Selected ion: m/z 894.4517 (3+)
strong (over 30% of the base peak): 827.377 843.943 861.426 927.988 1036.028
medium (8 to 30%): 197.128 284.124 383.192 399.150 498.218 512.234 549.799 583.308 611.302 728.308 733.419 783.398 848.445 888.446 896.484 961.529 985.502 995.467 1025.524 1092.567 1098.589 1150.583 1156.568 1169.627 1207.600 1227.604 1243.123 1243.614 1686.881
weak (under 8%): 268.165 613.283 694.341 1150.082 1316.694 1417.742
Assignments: {"927.988": "y(18)²⁺", "861.426": "y(25)³⁺", "827.377": "b(8)", "843.943": "y(16)²⁺", "1036.028": "y(20)²⁺", "848.445": "y(8)", "985.502": "y(19)²⁺", "1098.589": "y(10)", "961.529": "y(9)", "1243.614": "y(24)²⁺ isotope", "733.419": "y(7)", "399.150": "internal-PADD", "611.302": "b(6)", "284.124": "internal-PAD", "512.234": "internal-PADDL", "498.218": "b(5)", "197.128": "b(2)", "1150.583": "y(22)²⁺ isotope", "1169.627": "y(11)", "549.799": "y(10)²⁺", "1243.123": "y(24)²⁺", "995.467": "b(10)", "1092.567": "y(21)²⁺", "583.308": "a(6)", "1207.600": "y(23)²⁺", "383.192": "b(4)", "1686.881": "y(16)", "888.446": "precursor-H2O³⁺", "268.165": "b(3)", "1316.694": "y(12)", "1150.082": "y(22)²⁺", "694.341": "b(7)-H2O", "613.283": "internal-PADDLT", "1417.742": "y(13)"}
Assignment: VPADDLTDPAPATTFAHLDGTTVLSR, highly likely
Modifications: none
Elemental formula: C117H185N31O41
Monoisotopic mass: 2680.3344 Da
Share of listed intensity explained: 90%
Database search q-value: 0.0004
Protein: ATP synthase subunit beta (atpD, P26527)
Protein positions: 319-344
Measured neutral mass: 2680.333 Da
Peptide ends: one end was not made by the enzyme

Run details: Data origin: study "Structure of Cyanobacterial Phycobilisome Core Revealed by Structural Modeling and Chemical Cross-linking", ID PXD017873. The specimen is from Synechocystis sp. PCC 6803 substr. GT-S. Sample details: treatment: BS3 chemical cross-linking. Protein cleavage by trypsin. Acquisition instrument: Q Exactive HF.